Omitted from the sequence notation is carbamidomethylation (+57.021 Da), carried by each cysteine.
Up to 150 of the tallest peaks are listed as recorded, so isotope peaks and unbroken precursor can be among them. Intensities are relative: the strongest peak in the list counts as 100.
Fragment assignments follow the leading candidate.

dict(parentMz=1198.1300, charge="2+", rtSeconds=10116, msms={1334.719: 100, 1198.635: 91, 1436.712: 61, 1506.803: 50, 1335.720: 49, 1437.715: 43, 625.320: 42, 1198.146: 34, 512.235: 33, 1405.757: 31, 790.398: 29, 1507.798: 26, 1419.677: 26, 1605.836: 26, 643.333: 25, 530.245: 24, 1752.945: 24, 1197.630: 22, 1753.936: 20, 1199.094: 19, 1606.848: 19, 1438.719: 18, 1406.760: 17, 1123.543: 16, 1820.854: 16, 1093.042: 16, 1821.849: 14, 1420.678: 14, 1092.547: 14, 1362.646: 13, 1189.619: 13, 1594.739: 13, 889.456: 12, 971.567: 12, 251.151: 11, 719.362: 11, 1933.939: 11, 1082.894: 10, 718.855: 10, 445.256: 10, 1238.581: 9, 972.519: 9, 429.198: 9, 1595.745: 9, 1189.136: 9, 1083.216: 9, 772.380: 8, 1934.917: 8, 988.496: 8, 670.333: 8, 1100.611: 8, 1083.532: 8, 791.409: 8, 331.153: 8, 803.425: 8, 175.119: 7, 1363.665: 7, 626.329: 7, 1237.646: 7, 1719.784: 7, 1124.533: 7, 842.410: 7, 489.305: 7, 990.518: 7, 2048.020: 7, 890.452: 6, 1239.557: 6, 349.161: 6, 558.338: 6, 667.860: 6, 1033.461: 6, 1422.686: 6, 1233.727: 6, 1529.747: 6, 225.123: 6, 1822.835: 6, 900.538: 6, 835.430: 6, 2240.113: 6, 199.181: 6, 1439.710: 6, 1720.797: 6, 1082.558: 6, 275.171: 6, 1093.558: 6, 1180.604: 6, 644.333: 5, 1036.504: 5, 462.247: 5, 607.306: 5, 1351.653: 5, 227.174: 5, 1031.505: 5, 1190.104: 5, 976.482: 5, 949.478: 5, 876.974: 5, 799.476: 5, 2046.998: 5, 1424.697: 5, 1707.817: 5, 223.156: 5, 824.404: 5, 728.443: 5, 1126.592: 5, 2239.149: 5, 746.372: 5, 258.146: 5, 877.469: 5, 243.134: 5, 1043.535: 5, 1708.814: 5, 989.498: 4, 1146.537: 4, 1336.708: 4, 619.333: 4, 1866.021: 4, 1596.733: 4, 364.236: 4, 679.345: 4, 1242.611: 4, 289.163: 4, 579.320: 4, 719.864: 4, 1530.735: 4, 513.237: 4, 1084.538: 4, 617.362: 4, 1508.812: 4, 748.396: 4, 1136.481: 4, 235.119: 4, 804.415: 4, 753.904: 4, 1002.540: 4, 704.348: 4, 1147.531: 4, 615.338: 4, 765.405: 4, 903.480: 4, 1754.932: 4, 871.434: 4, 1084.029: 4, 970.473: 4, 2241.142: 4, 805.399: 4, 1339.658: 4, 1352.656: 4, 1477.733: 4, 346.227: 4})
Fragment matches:
1334.719 → y_13+
1506.803 → y_15+
1335.720 → y_13+ M+1
625.320 → b_6-H2O+
512.235 → b_5-H2O+
1405.757 → y_14+
790.398 → b_7+
1507.798 → y_15+ M+1
643.333 → b_6+
530.245 → b_5+
1752.945 → y_17+
1753.936 → y_17+ M+1
1406.760 → y_14+ M+1
1189.619 → p-NH3++
889.456 → b_8+
971.567 → y_10+
445.256 → y_4+
972.519 → b_9-H2O+
429.198 → b_4+
1189.136 → p-H2O++
772.380 → b_7-H2O+
1100.611 → y_11+
175.119 → y_1+
1237.646 → y_12+
990.518 → b_9+
890.452 → b_8+ M+1
558.338 → y_5+
667.860 → y_13++
225.123 → b_2-H2O+
900.538 → y_9+
199.181 → internal II-CO
644.333 → b_6+ M+1
227.174 → internal II
876.974 → y_17++
799.476 → y_8+
1424.697 → b_13+
728.443 → y_7+
877.469 → y_17++ M+1
243.134 → b_2+
1043.535 → b_10-H2O+
619.333 → y_12++
1866.021 → y_18+
289.163 → y_2+
513.237 → b_5-H2O+ M+1
1508.812 → y_15+ M+2
235.119 → internal PH
753.904 → y_15++
615.338 → a_6+
1754.932 → y_17+ M+2
1477.733 → b_14-H2O+
Suggested sequence: [Acetyl]-ISGETIFVTAPHEATAGIIGVNR
Chance of being right: 0.99
PTMs: acetylation on the N-terminus | Molecular formula: C106H171N29O34 | Calculated monoisotopic mass: 2394.2543 Da | Explained intensity: 43% | Backbone bonds with an ion: 18 of 22 | Protein's organism: Homo sapiens | Measured neutral mass: 2394.245 Da | Order not fixed by the main ion series: I1-S2, G3-E4, G17-I18, G20-V21

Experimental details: The specimen is from Homo sapiens. Sample conditions: strain: OVISE; material: cultured cells; genotype: ARID1A mutant with tet-inducible wild-type ARID1A; treatment: doxycycline (ARID1A induction); dose: 1 µg/ml; time: 96 h; medium: RPMI 1640 with 10% fetal calf serum. Digestion: trypsin. Fragmentation | HCD.